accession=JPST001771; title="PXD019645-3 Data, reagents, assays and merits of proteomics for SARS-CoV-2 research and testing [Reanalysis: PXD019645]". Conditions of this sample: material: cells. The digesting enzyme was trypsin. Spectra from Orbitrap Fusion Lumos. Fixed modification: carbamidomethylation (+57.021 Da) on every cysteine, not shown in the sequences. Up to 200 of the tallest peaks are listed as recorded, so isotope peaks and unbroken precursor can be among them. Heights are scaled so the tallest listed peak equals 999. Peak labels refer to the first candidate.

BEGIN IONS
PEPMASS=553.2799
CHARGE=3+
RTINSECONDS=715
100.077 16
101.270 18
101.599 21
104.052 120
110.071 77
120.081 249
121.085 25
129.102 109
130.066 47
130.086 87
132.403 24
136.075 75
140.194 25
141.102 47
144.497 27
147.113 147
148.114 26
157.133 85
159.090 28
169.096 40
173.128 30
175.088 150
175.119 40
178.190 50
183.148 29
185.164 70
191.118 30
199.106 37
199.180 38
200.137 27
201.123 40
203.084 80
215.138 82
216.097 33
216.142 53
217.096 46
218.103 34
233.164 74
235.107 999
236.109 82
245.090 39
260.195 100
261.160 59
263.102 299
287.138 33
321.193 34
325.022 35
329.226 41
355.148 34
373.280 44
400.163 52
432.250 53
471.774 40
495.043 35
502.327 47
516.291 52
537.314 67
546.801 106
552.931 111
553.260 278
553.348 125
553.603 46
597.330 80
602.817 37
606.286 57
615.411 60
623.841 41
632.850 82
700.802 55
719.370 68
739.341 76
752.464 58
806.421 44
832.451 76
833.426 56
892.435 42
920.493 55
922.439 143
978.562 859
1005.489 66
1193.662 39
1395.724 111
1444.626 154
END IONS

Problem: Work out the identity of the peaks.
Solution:
ion	m/z
M immonium	104.052
H immonium	110.071
F immonium	120.081
F immonium isotope	121.085
y1-H2O	129.102
y1-NH3	130.086
y1	147.113
int(MA-CO)	175.088
int(MA)	203.084
int(TN)	216.097
a2	235.107
a2 isotope	236.109
b2-H2O	245.090
y2	260.195
b2	263.102
int(ATN)	287.138
y3	373.280
y7-H2O 2+	432.250
y4	502.327
y9 2+	546.801
y10 2+	597.330
int(PEHLE)	606.286
y5	615.411
y11-H2O 2+	623.841
y11 2+	632.850
int(PEHLEI)	719.370
y6	752.464
y8	978.562
y10	1193.662
y12	1395.724

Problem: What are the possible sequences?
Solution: DFMATNPEHLEILK - firm

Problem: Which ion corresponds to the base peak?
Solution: Peak at m/z 235.107, assigned a2: the first 2 residues (DF), charge 1+, minus CO.

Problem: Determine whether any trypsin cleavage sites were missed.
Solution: No.